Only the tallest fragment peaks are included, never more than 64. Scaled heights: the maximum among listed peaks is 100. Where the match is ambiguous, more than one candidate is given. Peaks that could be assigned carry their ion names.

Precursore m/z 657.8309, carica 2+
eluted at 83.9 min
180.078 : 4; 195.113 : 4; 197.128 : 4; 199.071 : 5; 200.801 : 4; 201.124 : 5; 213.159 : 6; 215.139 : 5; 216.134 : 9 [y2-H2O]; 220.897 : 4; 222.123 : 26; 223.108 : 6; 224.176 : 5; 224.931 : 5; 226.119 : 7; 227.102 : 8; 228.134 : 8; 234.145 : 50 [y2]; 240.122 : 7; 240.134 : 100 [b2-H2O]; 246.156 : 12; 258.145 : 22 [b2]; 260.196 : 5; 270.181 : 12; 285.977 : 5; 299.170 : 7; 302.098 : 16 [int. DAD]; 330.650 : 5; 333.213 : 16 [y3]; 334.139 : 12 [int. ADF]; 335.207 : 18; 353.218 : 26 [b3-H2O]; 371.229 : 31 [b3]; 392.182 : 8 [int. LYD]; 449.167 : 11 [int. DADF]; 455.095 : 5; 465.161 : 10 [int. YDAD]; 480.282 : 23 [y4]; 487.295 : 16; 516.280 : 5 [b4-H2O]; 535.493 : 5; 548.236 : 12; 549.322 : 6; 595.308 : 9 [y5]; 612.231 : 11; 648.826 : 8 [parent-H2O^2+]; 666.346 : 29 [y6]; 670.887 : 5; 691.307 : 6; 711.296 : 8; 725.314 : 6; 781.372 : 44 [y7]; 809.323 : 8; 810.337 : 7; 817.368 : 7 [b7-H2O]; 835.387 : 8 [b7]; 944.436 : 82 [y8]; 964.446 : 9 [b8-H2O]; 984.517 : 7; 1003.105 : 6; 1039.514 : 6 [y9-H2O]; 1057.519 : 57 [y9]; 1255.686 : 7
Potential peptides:
  EKLYDADFVSK: firm
Mods: none
Calculated mass: 1313.6503 Da
Error: -2.3 ppm
Matched intensity: 67%
From protein: Polysulfide reductase, subunit A, putative (CT0496, Q8KF36)
Precursor neutral mass: 1313.647 Da

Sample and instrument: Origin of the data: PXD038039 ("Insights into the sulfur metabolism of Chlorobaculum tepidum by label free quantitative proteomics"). The sample under study is from Chlorobaculum tepidum TLS. Recorded for this sample: material: whole cell lysate; time: 20 hours post incubation. Proteolytic enzyme: trypsin. Fragmentation method: HCD.